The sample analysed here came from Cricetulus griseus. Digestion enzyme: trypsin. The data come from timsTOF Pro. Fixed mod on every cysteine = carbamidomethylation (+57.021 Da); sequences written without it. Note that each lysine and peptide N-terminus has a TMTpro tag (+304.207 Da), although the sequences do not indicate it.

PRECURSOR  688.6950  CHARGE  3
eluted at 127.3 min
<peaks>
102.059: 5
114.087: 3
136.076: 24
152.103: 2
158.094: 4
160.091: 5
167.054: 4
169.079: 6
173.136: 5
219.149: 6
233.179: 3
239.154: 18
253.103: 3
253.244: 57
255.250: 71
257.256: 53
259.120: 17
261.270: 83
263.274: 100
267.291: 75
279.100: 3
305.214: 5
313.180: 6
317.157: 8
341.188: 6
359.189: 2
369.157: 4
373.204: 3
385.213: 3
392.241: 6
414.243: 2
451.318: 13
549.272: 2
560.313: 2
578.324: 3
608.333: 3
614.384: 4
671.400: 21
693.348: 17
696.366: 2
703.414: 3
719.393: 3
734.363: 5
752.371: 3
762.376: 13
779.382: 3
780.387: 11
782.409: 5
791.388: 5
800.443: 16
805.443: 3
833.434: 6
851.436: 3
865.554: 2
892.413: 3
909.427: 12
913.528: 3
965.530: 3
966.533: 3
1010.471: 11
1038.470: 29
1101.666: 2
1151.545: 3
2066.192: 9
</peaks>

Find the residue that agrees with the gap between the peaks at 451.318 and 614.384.
The observed gap, 163.066, agrees with the residue mass of tyrosine (Y), 163.063.

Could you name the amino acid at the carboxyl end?
Lysine, written K.

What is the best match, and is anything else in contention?
SWDSEEILEGYK (confidence 99%)

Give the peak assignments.
imm(Y) = 136.076 | intact tag = 305.214 | b(1) = 392.241 | y(1) = 451.318 | b(2)-18 = 560.313 | b(2) = 578.324 | y(2) = 614.384 | y(3) = 671.400 | b(3) = 693.348 | b(4)-18 = 762.376 | b(4) = 780.387 | y(4) = 800.443 | b(5) = 909.427 | y(5) = 913.528 | a(6) = 1010.471 | b(6) = 1038.470 | b(7) = 1151.545

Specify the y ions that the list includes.
y1, y2, y3, y4 and y5.

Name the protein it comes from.
Asparagine--tRNA ligase, cytoplasmic (Nars1, A0A8C2NAQ1), residues 490 to 501 (shared; other genes: 4).

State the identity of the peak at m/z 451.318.
m/z 451.318 is labelled y(1), which refers to the last residue (K), charge 1+.